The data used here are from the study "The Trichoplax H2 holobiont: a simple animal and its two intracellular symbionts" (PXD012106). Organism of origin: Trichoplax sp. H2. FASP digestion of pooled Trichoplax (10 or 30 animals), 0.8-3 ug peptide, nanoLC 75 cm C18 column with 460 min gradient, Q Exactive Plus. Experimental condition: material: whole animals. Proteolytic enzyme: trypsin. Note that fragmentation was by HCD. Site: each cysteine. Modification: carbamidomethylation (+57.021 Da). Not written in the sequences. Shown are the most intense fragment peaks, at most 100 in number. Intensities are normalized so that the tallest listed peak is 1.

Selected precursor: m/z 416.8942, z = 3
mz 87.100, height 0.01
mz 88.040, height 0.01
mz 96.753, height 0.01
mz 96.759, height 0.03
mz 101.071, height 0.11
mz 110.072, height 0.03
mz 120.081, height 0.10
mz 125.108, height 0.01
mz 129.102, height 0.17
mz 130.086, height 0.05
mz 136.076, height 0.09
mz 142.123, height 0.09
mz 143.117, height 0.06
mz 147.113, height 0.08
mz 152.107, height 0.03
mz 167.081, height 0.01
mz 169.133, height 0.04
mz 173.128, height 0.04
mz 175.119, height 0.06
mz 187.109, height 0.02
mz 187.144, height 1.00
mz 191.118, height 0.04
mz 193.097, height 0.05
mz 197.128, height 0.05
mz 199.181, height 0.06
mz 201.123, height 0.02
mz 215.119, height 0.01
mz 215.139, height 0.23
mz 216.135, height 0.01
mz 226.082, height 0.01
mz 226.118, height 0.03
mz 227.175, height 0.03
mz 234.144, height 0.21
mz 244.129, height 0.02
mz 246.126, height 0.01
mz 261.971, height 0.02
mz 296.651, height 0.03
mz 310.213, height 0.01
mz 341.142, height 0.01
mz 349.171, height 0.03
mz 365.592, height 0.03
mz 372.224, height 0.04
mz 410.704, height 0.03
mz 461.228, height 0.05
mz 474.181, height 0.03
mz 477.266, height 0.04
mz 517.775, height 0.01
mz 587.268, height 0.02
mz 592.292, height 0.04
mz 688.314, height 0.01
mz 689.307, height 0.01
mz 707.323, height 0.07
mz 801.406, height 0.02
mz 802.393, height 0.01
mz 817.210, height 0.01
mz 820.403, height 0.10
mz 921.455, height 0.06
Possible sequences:
* TLLTLDDKDSK, 99%
Error: -0.1 ppm | Intensity explained: 69% | Bond coverage: 9 of 10 | Precursor neutral mass: 1247.661 Da | Stretches of unproven order: T1-L2
Fragment ions:
y1: 147.113
y2: 234.144
y3: 349.171
y4: 477.266
y5: 592.292
y5^2: 296.651
y6: 707.323
y7: 820.403
y7^2: 410.704
y8: 921.455
y8^2: 461.228
y9^2: 517.775
b2: 215.139
y1-H2O: 129.102
y1-NH3: 130.086
y2-H2O: 216.135
y6-H2O: 689.307
y7-H2O: 802.393
b2-H2O: 197.128
b3-H2O: 310.213
a2: 187.144
int LL-CO: 199.181
int LL: 227.175
int DK: 244.129
int DDKD: 474.181
Imm-D: 88.040